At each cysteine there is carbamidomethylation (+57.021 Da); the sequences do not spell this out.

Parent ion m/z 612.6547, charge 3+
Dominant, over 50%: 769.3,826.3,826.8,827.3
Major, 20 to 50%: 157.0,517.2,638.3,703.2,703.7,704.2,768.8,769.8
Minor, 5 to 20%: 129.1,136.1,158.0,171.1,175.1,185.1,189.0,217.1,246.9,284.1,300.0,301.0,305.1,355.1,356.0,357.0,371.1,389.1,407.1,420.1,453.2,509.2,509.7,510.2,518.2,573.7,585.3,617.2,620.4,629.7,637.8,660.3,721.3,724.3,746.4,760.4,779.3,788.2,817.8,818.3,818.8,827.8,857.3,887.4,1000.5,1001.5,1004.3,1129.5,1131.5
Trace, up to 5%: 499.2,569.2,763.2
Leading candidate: ALDMMQELYRPLVTR (confidence 0.99)
Elemental formula: C80H134N22O23S2 | Calculated mass: 1834.9434 Da | Error: -0.6 ppm | Matched intensity: 34% | Observed mass: 1834.942 Da | Order not fixed by the main ion series: A1-L2, L8-R10, P11-T14
Fragment annotation: Y immonium = 136.1, a2 or y1-H2O = 157.0, y1 = 175.1, b2 = 185.1, b3 = 300.0, y8++ = 509.7, y9++ = 573.7, y5 = 585.3, y10++ = 638.3, y11++ = 703.7, y12++ = 769.3, y13++ = 826.8

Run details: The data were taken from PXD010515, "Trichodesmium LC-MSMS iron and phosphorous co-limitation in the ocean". The material is from Trichodesmium erythraeum IMS101. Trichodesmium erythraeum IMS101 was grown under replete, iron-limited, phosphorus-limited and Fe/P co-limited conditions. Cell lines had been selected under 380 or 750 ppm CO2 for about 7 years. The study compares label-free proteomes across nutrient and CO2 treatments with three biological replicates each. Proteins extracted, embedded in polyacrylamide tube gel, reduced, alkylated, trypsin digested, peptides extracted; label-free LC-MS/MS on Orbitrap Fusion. Sample conditions: strain: IMS101. The protease here was trypsin. The mass spectrometer was Orbitrap Fusion. Expect fragment mass errors of up to 0.5 m/z.